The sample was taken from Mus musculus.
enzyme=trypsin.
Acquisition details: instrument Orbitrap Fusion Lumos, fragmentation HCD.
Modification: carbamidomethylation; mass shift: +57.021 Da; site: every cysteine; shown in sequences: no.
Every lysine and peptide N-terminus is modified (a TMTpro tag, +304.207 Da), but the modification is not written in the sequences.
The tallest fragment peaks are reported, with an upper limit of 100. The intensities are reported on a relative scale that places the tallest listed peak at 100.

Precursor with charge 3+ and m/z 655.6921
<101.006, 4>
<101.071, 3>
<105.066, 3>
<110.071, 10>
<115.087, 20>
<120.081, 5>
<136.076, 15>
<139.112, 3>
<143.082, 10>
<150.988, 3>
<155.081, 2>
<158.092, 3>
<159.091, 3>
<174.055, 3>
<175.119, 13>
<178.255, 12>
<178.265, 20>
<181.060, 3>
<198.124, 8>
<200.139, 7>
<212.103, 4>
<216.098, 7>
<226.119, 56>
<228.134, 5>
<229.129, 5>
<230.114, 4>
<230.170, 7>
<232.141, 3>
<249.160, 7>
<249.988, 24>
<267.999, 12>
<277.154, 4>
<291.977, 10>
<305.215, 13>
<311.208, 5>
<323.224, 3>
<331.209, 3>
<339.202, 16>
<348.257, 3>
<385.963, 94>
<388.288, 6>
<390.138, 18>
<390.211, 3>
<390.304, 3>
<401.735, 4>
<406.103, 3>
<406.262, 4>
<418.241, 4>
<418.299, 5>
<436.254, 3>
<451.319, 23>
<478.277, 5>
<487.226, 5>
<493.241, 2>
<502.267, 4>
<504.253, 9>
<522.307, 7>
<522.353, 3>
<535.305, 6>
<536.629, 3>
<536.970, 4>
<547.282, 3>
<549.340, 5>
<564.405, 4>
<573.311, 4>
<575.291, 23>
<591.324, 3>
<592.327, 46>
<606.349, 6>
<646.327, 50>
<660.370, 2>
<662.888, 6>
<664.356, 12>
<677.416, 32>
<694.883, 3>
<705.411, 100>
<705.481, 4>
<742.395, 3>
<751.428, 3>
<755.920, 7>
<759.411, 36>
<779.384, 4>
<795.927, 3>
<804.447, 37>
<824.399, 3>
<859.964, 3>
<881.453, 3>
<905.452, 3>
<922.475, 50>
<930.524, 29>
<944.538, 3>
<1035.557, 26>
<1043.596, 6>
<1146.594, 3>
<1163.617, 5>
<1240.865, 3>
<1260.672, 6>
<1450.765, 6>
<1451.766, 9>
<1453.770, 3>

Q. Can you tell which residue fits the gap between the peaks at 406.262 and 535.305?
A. The separation is 129.043, consistent with glutamate (E) at residue mass 129.043.

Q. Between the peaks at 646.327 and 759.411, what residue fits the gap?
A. The peaks are 113.084 apart, matching leucine or isoleucine (L/I) with residue mass 113.084.

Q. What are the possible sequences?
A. TEGIPQIYLAANSGAR
Chance of being right: 90%

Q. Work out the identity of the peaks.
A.
175.119: y1
390.211: y4
504.253: y5
575.291: y6
646.327: y7
759.411: y8
922.475: y9
1035.557: y10
1163.617: y11
1260.672: y12
406.262: b1
535.305: b2
592.327: b3
705.411: b4
930.524: b6
158.092: y1-NH3
229.129: y2-NH3
487.226: y5-NH3
905.452: y9-NH3
1146.594: y11-NH3
573.311: y11-H2O^2
677.416: a4
115.087: internal AA-CO
143.082: internal AA
198.124: internal PQ-CO
216.098: internal SGA
226.119: internal PQ
249.160: internal IY-CO
277.154: internal IY
339.202: internal IPQ
502.267: internal PQIY
101.071: immonium Q
136.076: immonium Y
305.215: whole tag

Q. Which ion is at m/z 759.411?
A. Ion y8 is the peak at m/z 759.411: the last 8 residues (LAANSGAR), charge 1+.

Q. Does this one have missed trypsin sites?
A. It has none.

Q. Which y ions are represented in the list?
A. y1, y4, y5, y6, y7, y8, y9, y10, y11 and y12.

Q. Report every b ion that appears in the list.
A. b1, b2, b3, b4 and b6.